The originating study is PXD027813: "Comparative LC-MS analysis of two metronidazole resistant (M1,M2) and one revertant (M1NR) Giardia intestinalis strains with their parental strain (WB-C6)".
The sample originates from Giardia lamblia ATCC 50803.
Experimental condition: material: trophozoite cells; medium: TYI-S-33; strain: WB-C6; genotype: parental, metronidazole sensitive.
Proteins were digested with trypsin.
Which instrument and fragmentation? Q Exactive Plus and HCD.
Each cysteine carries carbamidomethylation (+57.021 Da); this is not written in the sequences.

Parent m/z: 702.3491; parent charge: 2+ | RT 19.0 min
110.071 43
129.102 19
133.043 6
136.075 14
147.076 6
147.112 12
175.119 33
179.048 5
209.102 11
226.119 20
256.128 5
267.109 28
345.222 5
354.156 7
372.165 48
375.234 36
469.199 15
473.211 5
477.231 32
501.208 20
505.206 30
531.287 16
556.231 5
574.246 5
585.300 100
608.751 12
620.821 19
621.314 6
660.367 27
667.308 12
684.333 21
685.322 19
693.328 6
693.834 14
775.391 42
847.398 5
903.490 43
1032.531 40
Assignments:
| m/z | ion |
|---|---|
| 175.119 | y1 +R |
| 375.234 | y3 +TV |
| 660.367 | y6 +AVD |
| 775.391 | y7 +D |
| 903.490 | y8 +K |
| 1032.531 | y9 +E |
| 585.300 | y10^2 +H |
| 620.821 | y11^2 +A |
| 372.165 | b3 +YAH |
| 501.208 | b4 +E |
| 354.156 | b3-H2O |
| 473.211 | a4 |
| 693.834 | prec-NH3^2 |
| 209.102 | int AH |
| 267.109 | int HE |
| 110.071 | immonium H |
| 136.075 | immonium Y |
Top candidate: YAHEKDAVDTVR
Probability: 99%
Molecular formula: C60H94N18O21; Calculated mass: 1402.6841 Da; Explained intensity: 67%; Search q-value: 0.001; Source protein: Ankyrin repeat protein 1 (GL50803_0027925, A8B440); Residues: 165-176; Taxon: Giardia intestinalis; Precursor neutral mass: 1402.684 Da; Order not fixed by the main ion series: A7-D9, T10-V11